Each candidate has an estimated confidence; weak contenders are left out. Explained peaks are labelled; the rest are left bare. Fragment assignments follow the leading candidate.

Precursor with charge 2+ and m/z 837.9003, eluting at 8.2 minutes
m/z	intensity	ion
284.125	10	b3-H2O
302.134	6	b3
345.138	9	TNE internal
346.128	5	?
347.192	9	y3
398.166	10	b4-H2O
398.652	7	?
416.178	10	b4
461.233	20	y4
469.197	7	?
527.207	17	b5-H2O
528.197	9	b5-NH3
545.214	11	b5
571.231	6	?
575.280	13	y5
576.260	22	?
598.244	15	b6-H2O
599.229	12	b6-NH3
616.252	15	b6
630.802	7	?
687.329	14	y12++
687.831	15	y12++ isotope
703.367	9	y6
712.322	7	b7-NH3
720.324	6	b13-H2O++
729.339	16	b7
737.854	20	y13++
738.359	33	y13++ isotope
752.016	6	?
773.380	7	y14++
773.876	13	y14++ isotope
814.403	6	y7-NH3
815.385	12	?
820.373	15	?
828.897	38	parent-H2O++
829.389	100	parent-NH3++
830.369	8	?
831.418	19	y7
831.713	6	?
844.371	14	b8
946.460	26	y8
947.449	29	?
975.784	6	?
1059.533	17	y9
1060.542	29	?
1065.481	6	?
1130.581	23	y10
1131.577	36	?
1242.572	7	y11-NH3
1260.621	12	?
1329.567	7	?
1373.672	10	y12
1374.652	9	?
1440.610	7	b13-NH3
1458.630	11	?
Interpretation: EATNEALDQKNNEAK
How sure: high
Modifications: none
Monoisotopic mass: 1673.7857 Da
Error: +0.2 ppm
Share of listed intensity explained: 70%
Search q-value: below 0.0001
From protein: Elongation factor G 1 (fusA1, Q1D9P5)
Species: Myxococcus xanthus
Neutral mass: 1673.786 Da
Order not shown by the fragments: E13-K15

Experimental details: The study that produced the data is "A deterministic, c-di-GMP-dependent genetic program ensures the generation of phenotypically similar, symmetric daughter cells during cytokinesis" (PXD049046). The sample was taken from Myxococcus xanthus. Recorded for this sample: material: cells; treatment: biotin 100 µM and cephalexin 35 µg/ml; time: 4 h; medium: 1% CTT liquid medium; extract: streptavidin enrichment of biotinylated proteins, on-bead tryptic digest. Protein cleavage by trypsin. Tandem mass spectra were obtained on Orbitrap Exploris 480 by means of HCD fragmentation.